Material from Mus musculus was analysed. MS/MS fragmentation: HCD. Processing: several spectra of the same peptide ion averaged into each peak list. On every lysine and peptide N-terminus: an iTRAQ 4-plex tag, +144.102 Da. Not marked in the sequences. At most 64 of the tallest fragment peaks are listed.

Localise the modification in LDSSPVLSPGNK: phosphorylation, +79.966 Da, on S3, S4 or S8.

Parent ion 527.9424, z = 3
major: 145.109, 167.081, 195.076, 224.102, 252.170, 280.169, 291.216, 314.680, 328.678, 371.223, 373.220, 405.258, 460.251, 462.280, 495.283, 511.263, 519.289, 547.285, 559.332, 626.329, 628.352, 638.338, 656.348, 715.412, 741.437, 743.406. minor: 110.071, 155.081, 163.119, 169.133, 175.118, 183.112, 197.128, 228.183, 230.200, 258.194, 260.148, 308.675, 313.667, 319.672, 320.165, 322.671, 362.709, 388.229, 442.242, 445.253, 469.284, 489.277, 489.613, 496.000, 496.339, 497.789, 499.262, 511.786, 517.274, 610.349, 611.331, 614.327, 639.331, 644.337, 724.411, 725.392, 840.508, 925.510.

S8 accounts for b4 at 547.285, b5 at 644.337 and b6 at 743.406, which S4 cannot do. b3 at 460.251, b4 at 547.285 and b6 at 743.406 can be explained by S8 but not by S3. Modified at S8: LDSSPVLS(+79.97)PGNK.

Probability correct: 0.99
Assignments:
- tag ion, 145.109
- internal PG, 155.081
- internal PV-CO, 169.133
- internal PV, 197.128
- a1, 230.200
- b1, 258.194
- y4^2, 280.169
- y1, 291.216
- y5-H3PO4^2, 314.680
- y6-H3PO4^2, 371.223
- b2, 373.220
- y2-NH3, 388.229
- y2, 405.258
- b3-H2O, 442.242
- y3-NH3, 445.253
- b3, 460.251
- y3, 462.280
- y8-H3PO4^2, 469.284
- precursor-H3PO4^3, 495.283
- a4, 519.289
- b4, 547.285
- y4, 559.332
- b5-H2O, 626.329
- y5-H3PO4, 628.352
- b5, 644.337
- a6, 715.412
- b6-H2O, 725.392
- y6-H3PO4, 741.437
- b6, 743.406
- y7-H3PO4, 840.508
- b8-H3PO4, 925.510